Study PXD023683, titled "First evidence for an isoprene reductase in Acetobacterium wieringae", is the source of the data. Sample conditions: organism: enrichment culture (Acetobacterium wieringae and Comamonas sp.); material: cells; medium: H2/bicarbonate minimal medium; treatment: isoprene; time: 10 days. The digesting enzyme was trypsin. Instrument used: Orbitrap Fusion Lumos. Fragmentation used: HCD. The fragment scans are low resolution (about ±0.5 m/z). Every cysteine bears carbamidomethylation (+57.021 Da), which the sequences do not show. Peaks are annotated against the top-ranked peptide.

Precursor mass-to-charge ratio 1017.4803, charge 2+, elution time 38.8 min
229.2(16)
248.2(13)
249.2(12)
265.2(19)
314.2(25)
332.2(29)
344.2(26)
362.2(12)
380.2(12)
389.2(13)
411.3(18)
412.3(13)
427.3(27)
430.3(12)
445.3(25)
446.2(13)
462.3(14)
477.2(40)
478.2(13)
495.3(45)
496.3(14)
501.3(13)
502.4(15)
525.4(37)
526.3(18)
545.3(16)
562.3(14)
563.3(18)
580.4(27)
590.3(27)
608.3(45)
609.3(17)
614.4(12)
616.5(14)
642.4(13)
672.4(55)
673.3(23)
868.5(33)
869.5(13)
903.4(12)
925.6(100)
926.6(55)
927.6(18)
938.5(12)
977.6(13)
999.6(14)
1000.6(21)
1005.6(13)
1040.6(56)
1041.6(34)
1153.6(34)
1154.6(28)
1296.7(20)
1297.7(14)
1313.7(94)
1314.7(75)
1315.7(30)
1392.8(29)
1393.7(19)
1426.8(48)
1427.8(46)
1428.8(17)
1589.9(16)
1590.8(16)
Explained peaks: 248.2: y2, 411.3: y3, 525.4: y4, 672.4: y5, 868.5: y7, 925.6: y8, 1040.6: y9, 1153.6: y10, 1313.7: y11, 1426.8: y12, 1589.9: y13, 903.4: y15(2+), 229.2: b2, 344.2: b3, 445.3: b4, 608.3: b5, 1296.7: y11-NH3, 427.3: b4-H2O, 590.3: b5-H2O, 580.4: a5, 526.3: y4+i, 609.3: b5+i, 673.3: y5+i, 869.5: y7+i, 926.6: y8+i, 1041.6: y9+i, 1154.6: y10+i, 1297.7: y11-NH3+i, 1314.7: y11+i, 1427.8: y12+i, 1590.8: y13+i
ID: IDDTYICLDGPVFNYTK (very high, 99%)
Calculated monoisotopic mass: 2032.9452 Da
Precursor error: +0.4 ppm
Explained intensity: 64%
Bond coverage: 13 of 16